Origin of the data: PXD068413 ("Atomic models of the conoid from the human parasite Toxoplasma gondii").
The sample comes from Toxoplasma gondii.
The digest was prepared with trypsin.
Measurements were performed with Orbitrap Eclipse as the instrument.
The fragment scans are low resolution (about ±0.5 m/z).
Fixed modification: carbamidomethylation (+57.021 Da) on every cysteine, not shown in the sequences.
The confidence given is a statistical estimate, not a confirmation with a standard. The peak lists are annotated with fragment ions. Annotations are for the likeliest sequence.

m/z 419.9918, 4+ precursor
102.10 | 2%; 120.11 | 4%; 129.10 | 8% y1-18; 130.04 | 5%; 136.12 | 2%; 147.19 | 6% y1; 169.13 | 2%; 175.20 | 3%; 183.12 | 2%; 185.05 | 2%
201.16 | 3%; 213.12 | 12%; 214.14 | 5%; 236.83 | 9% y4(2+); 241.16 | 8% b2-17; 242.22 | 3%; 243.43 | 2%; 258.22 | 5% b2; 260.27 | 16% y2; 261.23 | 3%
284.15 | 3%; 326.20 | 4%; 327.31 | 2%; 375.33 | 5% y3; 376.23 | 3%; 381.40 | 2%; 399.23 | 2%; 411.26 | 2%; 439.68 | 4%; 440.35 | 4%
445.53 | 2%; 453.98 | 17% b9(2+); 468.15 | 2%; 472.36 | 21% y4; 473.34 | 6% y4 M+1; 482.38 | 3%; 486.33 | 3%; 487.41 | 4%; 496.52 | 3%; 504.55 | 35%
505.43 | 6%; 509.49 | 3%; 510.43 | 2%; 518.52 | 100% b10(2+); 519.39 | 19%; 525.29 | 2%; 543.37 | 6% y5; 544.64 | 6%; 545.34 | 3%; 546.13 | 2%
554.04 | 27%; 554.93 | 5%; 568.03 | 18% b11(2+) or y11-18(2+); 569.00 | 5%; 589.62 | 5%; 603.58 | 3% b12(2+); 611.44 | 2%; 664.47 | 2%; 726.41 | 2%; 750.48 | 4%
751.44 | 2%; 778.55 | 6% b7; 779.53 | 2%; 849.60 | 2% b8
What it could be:
* TRPIGRPAGEVAPDLK (confidence 99%)
Modified residues: none
Matched intensity: 51%
Cleavages seen: 10 of 15
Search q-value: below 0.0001
Protein match: Uncharacterized protein (TGME49_291880, S8EXB5)
Protein's organism: Toxoplasma gondii
Order not fixed by the main ion series: T1-R2, P3-P7